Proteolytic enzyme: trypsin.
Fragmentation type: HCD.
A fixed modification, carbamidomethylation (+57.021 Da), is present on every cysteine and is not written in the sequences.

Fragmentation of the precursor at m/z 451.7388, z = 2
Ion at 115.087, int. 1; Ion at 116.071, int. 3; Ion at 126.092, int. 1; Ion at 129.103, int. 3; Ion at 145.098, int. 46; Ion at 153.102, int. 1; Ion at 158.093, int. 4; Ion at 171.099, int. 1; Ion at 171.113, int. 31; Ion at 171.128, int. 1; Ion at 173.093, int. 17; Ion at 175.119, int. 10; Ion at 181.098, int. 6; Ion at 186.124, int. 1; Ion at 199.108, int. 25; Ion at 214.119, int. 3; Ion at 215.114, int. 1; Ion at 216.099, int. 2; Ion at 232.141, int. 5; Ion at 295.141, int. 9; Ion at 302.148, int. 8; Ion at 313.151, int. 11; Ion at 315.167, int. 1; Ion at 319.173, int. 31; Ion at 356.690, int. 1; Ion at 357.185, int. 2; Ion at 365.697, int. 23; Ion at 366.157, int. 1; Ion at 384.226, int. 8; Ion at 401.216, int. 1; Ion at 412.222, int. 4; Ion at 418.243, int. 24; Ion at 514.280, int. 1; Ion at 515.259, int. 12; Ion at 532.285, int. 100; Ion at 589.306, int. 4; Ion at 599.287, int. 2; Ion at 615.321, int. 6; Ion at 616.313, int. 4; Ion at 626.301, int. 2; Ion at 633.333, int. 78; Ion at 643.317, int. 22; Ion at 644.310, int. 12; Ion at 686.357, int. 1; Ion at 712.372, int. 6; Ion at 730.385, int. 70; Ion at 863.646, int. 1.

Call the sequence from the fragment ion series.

The neutral mass of the precursor (m/z 451.7388, 2+) is 901.463 Da.

y series (read from the C-terminus; start 19.018, water plus a proton):
y1 175.119: +156.101 = R
y2 232.141: +57.022 = G
y3 319.173: +87.032 = S
y4 418.243: +99.070 = V
y5 532.285: +114.042 = N
y6 633.333: +101.048 = T
y7 730.385: +97.052 = P
Remaining mass between the last y ion and MH+: 172.09 = a gap (could be A + T, in either order)

So far the sequence reads {172.09}PTNVSGR, with masses in place of the unread parts.

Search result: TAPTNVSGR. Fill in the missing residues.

TA accounts for the 172.09 gap (calc. 172.085).
The peptide's calculated mass is 901.462 Da.

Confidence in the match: 99%
Peak labels:
- 145.098: a2
- 158.093: y1-NH3
- 171.113: PT-CO internal
- 173.093: b2
- 175.119: y1
- 181.098: PT-H2O internal
- 186.124: NV-CO internal
- 199.108: PT internal
- 214.119: NV internal
- 215.114: y2-NH3
- 216.099: TN internal
- 232.141: y2
- 295.141: PTN-H2O internal
- 302.148: y3-NH3
- 313.151: PTN internal
- 315.167: TNV internal
- 319.173: y3
- 356.690: y7-H2O++
- 357.185: y7-NH3++
- 365.697: y7++
- 401.216: y8++
- 412.222: PTNV internal
- 418.243: y4
- 515.259: y5-NH3
- 532.285: y5
- 615.321: y6-H2O
- 633.333: y6
- 712.372: y7-H2O
- 730.385: y7